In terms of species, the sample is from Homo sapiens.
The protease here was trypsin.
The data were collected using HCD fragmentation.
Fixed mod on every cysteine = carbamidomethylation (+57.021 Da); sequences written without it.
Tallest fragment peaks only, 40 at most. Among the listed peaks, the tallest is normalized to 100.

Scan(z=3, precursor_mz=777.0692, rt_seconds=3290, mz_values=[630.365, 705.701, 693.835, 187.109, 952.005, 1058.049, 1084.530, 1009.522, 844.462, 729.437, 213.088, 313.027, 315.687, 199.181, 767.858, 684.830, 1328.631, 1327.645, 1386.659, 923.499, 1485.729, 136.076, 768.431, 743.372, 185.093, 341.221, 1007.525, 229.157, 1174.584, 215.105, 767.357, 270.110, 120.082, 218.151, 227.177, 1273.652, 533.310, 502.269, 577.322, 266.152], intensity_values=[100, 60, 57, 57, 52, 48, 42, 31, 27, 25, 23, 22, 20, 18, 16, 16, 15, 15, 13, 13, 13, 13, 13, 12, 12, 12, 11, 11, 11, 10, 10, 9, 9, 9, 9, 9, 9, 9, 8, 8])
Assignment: DVPDGPLLREETYDVPPAFAK
Certainty: 99%
Modified residues: none | Calculated monoisotopic mass: 2328.1638 Da | Intensity explained: 68% | Cleavages seen: 10 of 20 | Order not shown by the fragments: D1-V2, P6-T12, P17-F19, A20-K21
Annotation:
m/z 120.082: F immonium
m/z 136.076: Y immonium
m/z 185.093: int PD-CO
m/z 187.109: a2
m/z 199.181: int LL-CO
m/z 213.088: int PD
m/z 215.105: b2
m/z 218.151: y2
m/z 227.177: int LL
m/z 266.152: int PPA
m/z 270.110: int PDG
m/z 315.687: y6(2+)
m/z 533.310: y5
m/z 630.365: y6
m/z 705.701: y19(3+)
m/z 729.437: y7
m/z 743.372: b13(2+)
m/z 844.462: y8
m/z 923.499: y16(2+)
m/z 952.005: y17(2+)
m/z 1007.525: y9
m/z 1009.522: y18(2+)
m/z 1058.049: y19(2+)
m/z 1485.729: b13